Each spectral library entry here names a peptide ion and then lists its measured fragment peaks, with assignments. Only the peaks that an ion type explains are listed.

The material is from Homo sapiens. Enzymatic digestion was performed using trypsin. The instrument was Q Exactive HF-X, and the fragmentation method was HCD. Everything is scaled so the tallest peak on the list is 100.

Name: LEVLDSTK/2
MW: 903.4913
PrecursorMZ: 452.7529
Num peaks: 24
72.081 15 imm V
74.061 3 imm T
84.045 4 imm E-H2O
84.081 11 imm K-NH3
86.097 100 imm L/I
88.040 3 imm D
102.055 7 imm E
129.102 20 y1-H2O
130.086 6 y1-NH3
147.113 11 y1
185.165 5 internal-VL-CO
201.122 3 internal-EV-CO
213.158 2 internal-VL
215.139 30 a2
229.117 2 internal-EV
230.148 2 y2-H2O
243.133 23 b2
248.160 5 y2
335.191 6 y3
450.219 5 y4
563.304 9 y5
662.371 19 y6
773.402 2 y7-H2O
791.408 6 y7
Match confidence: 99%